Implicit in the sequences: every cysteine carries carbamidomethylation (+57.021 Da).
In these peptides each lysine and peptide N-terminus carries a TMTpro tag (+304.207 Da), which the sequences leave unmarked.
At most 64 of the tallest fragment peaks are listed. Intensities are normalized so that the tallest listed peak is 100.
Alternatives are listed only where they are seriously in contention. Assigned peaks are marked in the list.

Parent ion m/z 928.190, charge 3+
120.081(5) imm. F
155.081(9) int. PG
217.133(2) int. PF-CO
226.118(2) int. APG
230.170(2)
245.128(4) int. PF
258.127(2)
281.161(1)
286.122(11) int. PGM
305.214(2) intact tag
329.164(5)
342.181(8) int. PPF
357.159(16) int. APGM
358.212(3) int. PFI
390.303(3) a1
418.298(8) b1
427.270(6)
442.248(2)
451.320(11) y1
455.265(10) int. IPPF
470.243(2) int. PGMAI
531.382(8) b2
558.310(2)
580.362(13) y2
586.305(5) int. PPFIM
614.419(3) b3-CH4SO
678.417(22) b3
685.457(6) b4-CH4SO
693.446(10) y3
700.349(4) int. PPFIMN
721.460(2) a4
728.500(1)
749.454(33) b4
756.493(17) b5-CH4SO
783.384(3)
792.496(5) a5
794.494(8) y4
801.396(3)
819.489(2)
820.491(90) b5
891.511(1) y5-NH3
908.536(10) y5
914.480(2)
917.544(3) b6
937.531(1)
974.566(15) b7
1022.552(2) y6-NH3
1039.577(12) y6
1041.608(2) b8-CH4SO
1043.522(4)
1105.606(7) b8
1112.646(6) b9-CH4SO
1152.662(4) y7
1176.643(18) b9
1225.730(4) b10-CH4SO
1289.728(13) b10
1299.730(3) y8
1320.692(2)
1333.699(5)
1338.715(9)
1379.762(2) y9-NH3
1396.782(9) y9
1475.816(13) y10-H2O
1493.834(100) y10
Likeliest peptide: ILM[+15.9949]AAPGMAIPPFIMNTLEK 99%
PTMs: oxidation on M3; Molecular formula: C115[13C]14H214N24[15N]4O32S3; Calculated monoisotopic mass: 2781.5492 Da; Share of listed intensity explained: 91%; Backbone bonds with an ion: 19 of 19; Protein: Sideroflexin-1 (Sfxn1, Q63965); Location: 234-253; Organism: Rattus norvegicus; Order not shown by the fragments: none

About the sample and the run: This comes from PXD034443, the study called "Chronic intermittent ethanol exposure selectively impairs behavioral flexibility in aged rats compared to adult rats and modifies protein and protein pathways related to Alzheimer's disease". This sample is of Rattus norvegicus origin. The digesting enzyme was trypsin. MS/MS acquired on Q Exactive HF.